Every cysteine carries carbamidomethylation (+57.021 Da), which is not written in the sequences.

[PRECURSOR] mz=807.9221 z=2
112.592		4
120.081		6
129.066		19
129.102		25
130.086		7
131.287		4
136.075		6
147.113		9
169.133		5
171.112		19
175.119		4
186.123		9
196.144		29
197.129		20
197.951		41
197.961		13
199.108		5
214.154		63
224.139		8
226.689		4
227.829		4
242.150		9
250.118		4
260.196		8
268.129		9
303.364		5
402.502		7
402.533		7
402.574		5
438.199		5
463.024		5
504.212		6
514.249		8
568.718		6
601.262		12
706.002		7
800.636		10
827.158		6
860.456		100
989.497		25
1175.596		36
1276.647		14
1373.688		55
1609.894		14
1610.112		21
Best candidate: QIPTSVEPTCELIK - 99%
Molecular formula: C70H119N17O24S | Monoisotopic mass: 1613.8335 Da | Error: -2.4 ppm | Share of listed intensity explained: 59% | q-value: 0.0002 | Taxon: Schistosoma mansoni | Neutral mass: 1613.830 Da | Order not fixed by the main ion series: Q1-I2, S5-V6, P8-L12
Fragment matches:
- y(1)-H2O, 129.102
- y(1)-NH3, 130.086
- y(1), 147.113
- int(PT-CO), 171.112
- int(PT), 199.108
- a(2), 214.154
- b(2)-H2O, 224.139
- b(2), 242.150
- y(2), 260.196
- int(TCEL), 504.212
- int(PTSVE), 514.249
- int(PTCEL), 601.262
- y(7), 860.456
- y(8), 989.497
- y(10), 1175.596
- y(11), 1276.647
- y(12), 1373.688

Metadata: The sample derives from Schistosoma mansoni. Peptides were generated by digestion with trypsin. MS/MS acquired on Q Exactive HF.